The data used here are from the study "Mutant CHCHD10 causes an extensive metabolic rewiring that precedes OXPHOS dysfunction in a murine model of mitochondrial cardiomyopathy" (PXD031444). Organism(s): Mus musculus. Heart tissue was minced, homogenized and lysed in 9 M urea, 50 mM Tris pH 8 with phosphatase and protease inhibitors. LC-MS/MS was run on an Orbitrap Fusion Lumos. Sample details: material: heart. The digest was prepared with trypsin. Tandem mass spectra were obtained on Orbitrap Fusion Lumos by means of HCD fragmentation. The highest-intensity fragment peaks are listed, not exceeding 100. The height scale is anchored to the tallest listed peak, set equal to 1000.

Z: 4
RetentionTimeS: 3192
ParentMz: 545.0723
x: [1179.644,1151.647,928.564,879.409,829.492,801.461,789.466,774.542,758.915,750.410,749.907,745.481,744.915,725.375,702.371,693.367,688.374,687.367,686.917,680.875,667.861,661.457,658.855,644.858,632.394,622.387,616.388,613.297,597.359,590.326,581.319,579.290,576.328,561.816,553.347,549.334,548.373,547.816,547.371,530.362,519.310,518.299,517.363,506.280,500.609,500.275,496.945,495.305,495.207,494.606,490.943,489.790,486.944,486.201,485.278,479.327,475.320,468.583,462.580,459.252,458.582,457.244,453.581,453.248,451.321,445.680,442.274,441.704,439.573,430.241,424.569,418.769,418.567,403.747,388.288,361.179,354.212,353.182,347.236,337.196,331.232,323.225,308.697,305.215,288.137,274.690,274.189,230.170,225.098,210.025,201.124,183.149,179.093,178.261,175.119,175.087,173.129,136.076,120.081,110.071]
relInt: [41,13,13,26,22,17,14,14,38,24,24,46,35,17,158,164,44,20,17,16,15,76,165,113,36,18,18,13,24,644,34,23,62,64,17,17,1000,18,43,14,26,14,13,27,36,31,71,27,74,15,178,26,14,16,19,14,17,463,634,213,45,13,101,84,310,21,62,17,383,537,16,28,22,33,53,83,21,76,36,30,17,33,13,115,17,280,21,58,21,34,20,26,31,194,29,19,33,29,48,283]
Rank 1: [+304.2071]-RFELQGSGHSLLPK[+304.2071] (near certain)
Modified residues: a TMTpro tag on the N-terminus and a TMTpro tag on K14 | Formula: C86[13C]14H163N23[15N]4O26 | Calculated mass: 2176.2614 Da | Matched intensity: 55% | Cleavages seen: 9 of 13 | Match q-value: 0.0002 | Protein: von Willebrand factor A domain-containing protein 8 (Vwa8, Q8CC88) | Location: 360-373 | Protein's organism: Mus musculus | Order not shown by the fragments: R1-Q5
Fragment ions:
110.071,immonium H
120.081,immonium F
173.129,int SL-28
201.124,int SL
225.098,int HS
274.690,y2^2+
305.215,intact tag
331.232,y3^2+
439.573,b9^3+
451.321,y1
468.583,b10^3+
489.790,b5^2+
506.280,b11^3+
518.299,b6^2+
530.362,y2-18
548.373,y2
561.816,b7^2+
576.328,b13^3+
581.319,b8-18^2+
590.326,b8^2+
658.855,b9^2+
661.457,y3
693.367,b10-18^2+
702.371,b10^2+
749.907,b11-18^2+
750.410,b11-18^2+ M+1
758.915,b11^2+
774.542,y4
1151.647,a8
1179.644,b8